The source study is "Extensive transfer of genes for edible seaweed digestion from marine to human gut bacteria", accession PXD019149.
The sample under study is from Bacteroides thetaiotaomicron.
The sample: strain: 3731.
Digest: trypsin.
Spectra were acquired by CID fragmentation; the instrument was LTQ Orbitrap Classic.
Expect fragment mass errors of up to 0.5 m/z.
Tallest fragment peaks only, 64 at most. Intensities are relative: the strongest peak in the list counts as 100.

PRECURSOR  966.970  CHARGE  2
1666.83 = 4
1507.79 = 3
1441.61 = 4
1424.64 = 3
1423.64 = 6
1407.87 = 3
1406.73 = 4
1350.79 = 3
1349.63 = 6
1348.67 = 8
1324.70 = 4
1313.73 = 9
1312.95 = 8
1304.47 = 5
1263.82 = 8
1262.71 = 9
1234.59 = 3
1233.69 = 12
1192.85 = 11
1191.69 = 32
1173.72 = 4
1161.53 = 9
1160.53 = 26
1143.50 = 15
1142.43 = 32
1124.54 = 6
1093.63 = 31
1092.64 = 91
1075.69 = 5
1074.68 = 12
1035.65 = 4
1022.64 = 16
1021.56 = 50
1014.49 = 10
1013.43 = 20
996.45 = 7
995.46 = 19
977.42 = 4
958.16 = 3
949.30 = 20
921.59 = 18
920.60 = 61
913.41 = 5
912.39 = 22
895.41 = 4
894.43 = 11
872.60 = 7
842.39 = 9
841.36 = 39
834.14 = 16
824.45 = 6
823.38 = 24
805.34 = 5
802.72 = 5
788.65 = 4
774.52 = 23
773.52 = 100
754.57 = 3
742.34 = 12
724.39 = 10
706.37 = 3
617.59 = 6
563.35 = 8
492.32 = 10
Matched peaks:
m/z 492.32: y4
m/z 563.35: y5
m/z 773.52: y7
m/z 920.60: y8
m/z 1021.56: y9
m/z 1092.64: y10
m/z 1191.69: y11
m/z 1262.71: y12
m/z 1406.73: y14
m/z 1507.79: y15
m/z 754.57: y15^2
m/z 742.34: b7
m/z 841.36: b8
m/z 912.39: b9
m/z 1013.43: b10
m/z 1160.53: b11
m/z 1441.61: b14
m/z 1074.68: y10-H2O
m/z 1173.72: y11-H2O
m/z 724.39: b7-H2O
m/z 823.38: b8-H2O
m/z 894.43: b9-H2O
m/z 995.46: b10-H2O
m/z 1423.64: b14-H2O
m/z 958.16: p-H2O^2
m/z 774.52: y7 iso1
m/z 824.45: b8-H2O iso1
m/z 842.39: b8 iso1
m/z 895.41: b9-H2O iso1
m/z 913.41: b9 iso1
m/z 921.59: y8 iso1
m/z 996.45: b10-H2O iso1
m/z 1014.49: b10 iso1
m/z 1022.64: y9 iso1
m/z 1075.69: y10-H2O iso1
m/z 1093.63: y10 iso1
m/z 1161.53: b11 iso1
m/z 1192.85: y11 iso1
m/z 1263.82: y12 iso1
m/z 1407.87: y14 iso1
m/z 1424.64: b14-H2O iso1
Potential peptides:
1) YFDTGSAVATFPLATTDR, very high, 99%
Cleavages seen: 10 of 17
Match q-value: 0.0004
From protein: Single-stranded DNA-binding protein (ssb, Q8A7M7)
Location: 20-37
Species: Bacteroides thetaiotaomicron